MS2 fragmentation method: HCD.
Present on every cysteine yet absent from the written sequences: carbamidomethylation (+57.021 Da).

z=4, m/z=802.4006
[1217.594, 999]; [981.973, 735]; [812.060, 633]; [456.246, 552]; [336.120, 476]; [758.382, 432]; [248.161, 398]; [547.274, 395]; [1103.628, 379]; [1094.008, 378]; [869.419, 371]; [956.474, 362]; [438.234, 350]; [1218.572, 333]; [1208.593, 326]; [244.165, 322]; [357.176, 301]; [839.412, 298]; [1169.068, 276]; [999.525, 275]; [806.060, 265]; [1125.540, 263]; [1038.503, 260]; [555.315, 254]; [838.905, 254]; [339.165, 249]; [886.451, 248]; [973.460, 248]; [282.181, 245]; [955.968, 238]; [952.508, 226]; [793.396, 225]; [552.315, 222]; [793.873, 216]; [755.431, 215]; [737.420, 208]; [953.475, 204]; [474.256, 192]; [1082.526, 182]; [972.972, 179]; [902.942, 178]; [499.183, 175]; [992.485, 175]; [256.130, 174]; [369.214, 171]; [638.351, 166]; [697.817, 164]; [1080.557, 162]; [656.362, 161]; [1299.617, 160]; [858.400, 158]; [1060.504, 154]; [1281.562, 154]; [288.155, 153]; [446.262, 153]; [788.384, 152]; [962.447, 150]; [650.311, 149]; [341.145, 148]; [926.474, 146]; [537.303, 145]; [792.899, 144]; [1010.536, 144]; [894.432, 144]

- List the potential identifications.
  SLSSVVTVPSSSLGTQTYICNVNHKPSN(deam)TK, 90%

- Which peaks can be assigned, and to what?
  y2 248.16 | y5 547.27 | y8 926.47 | y11 1299.62 | y11++ 650.31 | y13++ 788.38 | y14++ 838.91 | y15++ 902.94 | y16++ 953.48 | y17++ 981.97 | y18++ 1038.50 | y20++ 1125.54 | y21++ 1169.07 | y22++ 1217.59 | y22+++ 812.06 | b3 288.16 | b5 474.26 | y15-NH3++ 894.43 | y17-H2O++ 972.97 | y17-NH3++ 973.46 | y22-H2O++ 1208.59 | b4-H2O 357.18 | b5-H2O 456.25 | b6-H2O 555.32 | b7-H2O 656.36 | b8-H2O 755.43 | a5 446.26 | y14++ 13C 839.41

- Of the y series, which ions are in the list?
  y2, y5, y8, y11, y13, y14, y15, y16, y17, y18, y20, y21 and y22.

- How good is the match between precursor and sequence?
  Against the calculated m/z of 802.4054, the error is -6.0 ppm.

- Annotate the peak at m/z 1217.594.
  The peak at m/z 1217.594 belongs to y22++, i.e. the last 22 residues (PSSSLGTQTYICNVNHKPSNTK), charge 2+.